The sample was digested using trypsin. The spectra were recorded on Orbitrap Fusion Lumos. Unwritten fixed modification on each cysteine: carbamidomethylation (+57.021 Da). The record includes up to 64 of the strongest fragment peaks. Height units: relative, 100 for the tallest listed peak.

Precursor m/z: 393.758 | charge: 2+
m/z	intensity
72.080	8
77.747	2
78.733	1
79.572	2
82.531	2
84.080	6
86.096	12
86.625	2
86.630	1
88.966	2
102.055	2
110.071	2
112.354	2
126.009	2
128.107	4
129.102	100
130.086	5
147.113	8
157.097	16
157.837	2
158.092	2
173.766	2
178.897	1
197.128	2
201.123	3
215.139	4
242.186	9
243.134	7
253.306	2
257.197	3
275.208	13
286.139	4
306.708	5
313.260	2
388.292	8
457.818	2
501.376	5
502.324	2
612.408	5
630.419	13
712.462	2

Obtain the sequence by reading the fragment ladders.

A neutral mass of 785.501 Da follows from the precursor at m/z 393.758 with charge 2+.

y series | from C-terminus | start H2O + H+ (19.018):
y1 147.113: +128.095 = K
y2 275.208: +128.095 = K
y3 388.292: +113.084 = L/I
y4 501.376: +113.084 = L/I
y5 630.419: +129.043 = E
From the final y ion to the full peptide (MH+): 156.09 = a mass that would fit R, or G + V

Start at 1.007 (a proton) and follow the b series from the N-terminus:
b 157.097: +156.090 = a mass that would fit R, or G + V
b 286.139: +129.042 = E

Reading, N- to C-terminus: [156.090 Da]ELLKK (unresolved stretches are given as masses). I and L are not distinguished.

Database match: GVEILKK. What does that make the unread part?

The gap of 156.090 is GV, calculated 156.090.
Total: 785.501 Da calculated, 785.501 Da from the precursor.

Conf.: confident, 99%
Peak identities: 147.113 is y_1; 275.208 is y_2; 388.292 is y_3; 501.376 is y_4; 630.419 is y_5; 157.097 is b_2; 286.139 is b_3; 130.086 is y_1-NH3; 257.197 is y_2-H2O; 612.408 is y_5-H2O; 306.708 is y_5-H2O++; 712.462 is y_6-NH3; 129.102 is a_2; 215.139 is int(EI-CO); 242.186 is int(LK); 243.134 is int(EI); 72.080 is Imm-V; 84.080 is Imm-K-NH3; 86.096 is Imm-L/I; 102.055 is Imm-E